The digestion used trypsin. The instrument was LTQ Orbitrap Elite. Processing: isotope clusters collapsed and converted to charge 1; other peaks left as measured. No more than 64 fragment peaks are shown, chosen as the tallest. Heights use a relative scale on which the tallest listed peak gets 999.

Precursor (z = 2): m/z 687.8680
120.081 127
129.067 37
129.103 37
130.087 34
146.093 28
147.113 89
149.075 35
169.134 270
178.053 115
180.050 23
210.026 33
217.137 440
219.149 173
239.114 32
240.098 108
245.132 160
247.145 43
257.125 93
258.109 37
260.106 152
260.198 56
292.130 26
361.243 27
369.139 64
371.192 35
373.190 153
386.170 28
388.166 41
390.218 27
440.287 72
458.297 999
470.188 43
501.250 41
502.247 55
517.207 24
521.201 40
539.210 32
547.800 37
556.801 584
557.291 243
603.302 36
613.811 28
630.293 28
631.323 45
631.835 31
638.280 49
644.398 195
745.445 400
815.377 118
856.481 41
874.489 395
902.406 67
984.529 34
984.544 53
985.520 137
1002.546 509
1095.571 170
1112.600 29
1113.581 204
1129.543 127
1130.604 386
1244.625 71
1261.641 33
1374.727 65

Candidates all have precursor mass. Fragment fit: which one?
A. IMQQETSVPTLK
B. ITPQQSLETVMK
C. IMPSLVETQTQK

Choose A, IMQQETSVPTLK.

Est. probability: 99%
Fragment annotation: y(1) 147.113, y(2) 260.198, y(3) 361.243, y(4) 458.297, y(6) 644.398, y(7) 745.445, y(8) 874.489, y(9) 1002.546, y(10) 1130.604, y(11) 1261.641, y(11) 2+ 631.323, b(2) 245.132, b(3) 373.190, b(4) 501.250, b(5) 630.293, y(1)-H2O 129.103, y(1)-NH3 130.087, y(4)-H2O 440.287, y(8)-H2O 856.481, y(9)-H2O 984.529, y(9)-NH3 985.520, y(10)-H2O 1112.600, y(10)-NH3 1113.581, y(10)-H2O 2+ 556.801, y(10)-NH3 2+ 557.291, y(11)-NH3 1244.625, a(2) 217.137, precursor 1374.727, int. QE-H2O 240.098, int. QQ 257.125, int. QE 258.109, int. MQ 260.106, int. QQE 386.170, int. MQQ 388.166, int. MQQE 517.207